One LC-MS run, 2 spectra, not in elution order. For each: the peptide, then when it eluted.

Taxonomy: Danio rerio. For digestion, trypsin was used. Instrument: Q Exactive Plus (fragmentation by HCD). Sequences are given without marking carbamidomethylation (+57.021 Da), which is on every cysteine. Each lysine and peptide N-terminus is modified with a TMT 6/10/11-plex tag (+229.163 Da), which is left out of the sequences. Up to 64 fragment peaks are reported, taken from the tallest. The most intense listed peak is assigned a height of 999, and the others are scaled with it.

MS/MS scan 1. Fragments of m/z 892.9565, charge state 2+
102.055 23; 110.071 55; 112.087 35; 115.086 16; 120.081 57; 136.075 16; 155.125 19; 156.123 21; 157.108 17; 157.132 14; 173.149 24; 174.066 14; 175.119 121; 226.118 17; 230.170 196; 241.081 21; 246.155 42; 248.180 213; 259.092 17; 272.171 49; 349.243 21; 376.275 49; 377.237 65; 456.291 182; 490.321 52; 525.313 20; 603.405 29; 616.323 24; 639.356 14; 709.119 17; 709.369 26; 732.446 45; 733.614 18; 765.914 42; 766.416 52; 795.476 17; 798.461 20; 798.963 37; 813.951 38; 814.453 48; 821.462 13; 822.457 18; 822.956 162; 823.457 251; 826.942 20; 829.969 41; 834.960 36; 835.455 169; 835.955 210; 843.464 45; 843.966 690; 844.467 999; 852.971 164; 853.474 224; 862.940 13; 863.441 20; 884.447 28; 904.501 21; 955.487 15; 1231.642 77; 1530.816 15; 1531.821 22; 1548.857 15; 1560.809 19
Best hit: FLLECRNS[Phospho]PIAR (0.99)
Annotated peaks:
ion	m/z
Imm-E	102.055
Imm-R-NH3	112.087
Imm-F	120.081
y1-H2O	157.108
y1	175.119
cleaved tag	230.170
y2	246.155
a1	349.243
b1	377.237
y4	456.291
b2	490.321
y5-H3PO4	525.313
b3	603.405
b8-H3PO4++	616.323
y6-H3PO4	639.356
b4	732.446
p-H3PO4++	843.966
p-H3PO4++ M+1	844.467
p-NH3++	884.447
y8-H3PO4	955.487
b8-H3PO4	1231.642
RT: 36.5 min

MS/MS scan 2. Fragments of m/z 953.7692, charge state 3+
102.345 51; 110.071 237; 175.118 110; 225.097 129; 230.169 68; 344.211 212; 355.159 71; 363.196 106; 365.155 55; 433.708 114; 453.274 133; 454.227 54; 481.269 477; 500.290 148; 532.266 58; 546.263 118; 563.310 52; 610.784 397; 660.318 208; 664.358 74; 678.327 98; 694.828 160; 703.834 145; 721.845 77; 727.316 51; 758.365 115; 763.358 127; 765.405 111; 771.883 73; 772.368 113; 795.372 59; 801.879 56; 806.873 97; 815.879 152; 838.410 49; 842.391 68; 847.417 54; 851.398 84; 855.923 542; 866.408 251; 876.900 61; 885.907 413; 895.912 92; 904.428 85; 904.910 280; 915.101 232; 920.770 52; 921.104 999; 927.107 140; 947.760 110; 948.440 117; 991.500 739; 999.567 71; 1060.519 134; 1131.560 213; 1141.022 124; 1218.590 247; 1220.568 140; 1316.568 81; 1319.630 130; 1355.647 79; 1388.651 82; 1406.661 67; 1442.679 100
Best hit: NHPGCAPQEVSHSAS[Phospho]PETTTVTSR (0.99)
Annotated peaks:
ion	m/z
Imm-H	110.071
y1	175.118
int(SH)	225.097
cleaved tag	230.169
b1	344.211
int(PQE)	355.159
y3	363.196
b6++	433.708
a2	453.274
int(PQEV)	454.227
b2	481.269
b8++	546.263
y5	563.310
b9++	610.784
b10++	660.318
y6	664.358
y13-H3PO4++	678.327
b11-H2O++	694.828
b11++	703.834
y14-H3PO4++	721.845
y13++	727.316
b12-H2O++	763.358
y7	765.405
b12++	772.368
b5	795.372
b13-H2O++	806.873
b13++	815.879
a6	838.410
b14-H2O++	842.391
b14++	851.398
b6	866.408
b15-H3PO4++	885.907
p-H3PO4+++	921.104
p-H2O+++	947.760
y9	991.500
y10-H3PO4	1060.519
y11-H3PO4	1131.560
y22-H3PO4++	1141.022
y12-H3PO4	1218.590
b9	1220.568
y12	1316.568
b10	1319.630
y13-H3PO4	1355.647
b11-H2O	1388.651
b11	1406.661
y14-H3PO4	1442.679
RT: 18.1 min